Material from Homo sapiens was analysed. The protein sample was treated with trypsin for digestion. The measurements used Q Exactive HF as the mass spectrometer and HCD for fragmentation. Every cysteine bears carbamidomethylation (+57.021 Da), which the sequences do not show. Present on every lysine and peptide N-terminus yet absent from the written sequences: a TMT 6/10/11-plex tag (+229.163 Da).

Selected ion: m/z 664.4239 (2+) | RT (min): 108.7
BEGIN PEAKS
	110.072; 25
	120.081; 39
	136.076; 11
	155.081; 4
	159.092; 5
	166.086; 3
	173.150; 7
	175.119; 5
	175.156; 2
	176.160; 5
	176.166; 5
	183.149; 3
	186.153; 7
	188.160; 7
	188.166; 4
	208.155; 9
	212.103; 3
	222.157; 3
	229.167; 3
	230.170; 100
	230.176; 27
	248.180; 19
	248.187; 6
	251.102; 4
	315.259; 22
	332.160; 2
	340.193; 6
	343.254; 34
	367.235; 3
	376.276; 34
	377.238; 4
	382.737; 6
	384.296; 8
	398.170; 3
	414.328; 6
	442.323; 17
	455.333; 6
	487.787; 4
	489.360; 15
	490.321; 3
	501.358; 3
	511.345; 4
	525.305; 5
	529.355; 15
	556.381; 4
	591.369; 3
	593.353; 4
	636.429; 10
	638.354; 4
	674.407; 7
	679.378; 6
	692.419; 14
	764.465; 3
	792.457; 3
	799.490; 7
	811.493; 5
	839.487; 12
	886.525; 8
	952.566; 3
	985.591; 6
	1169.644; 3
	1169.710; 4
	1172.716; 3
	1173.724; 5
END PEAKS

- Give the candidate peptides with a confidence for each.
  #1 LVSYFIK 99%

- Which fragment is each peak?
  230.170 (intact tag); 120.081 (F immonium); 343.254 (b1); 376.276 (y1); 315.259 (a1); 442.323 (b2); 489.360 (y2); 529.355 (b3); 692.419 (b4); 839.487 (b5); 136.076 (Y immonium); 636.429 (y3); 886.525 (y5); 674.407 (b4-H2O); 799.490 (y4); 414.328 (a2); 985.591 (y6); 811.493 (a5); 511.345 (b3-H2O); 251.102 (internal-SY); 398.170 (internal-SYF); 952.566 (b6); 501.358 (a3)

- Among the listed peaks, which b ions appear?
  b1, b2, b3, b4, b5 and b6.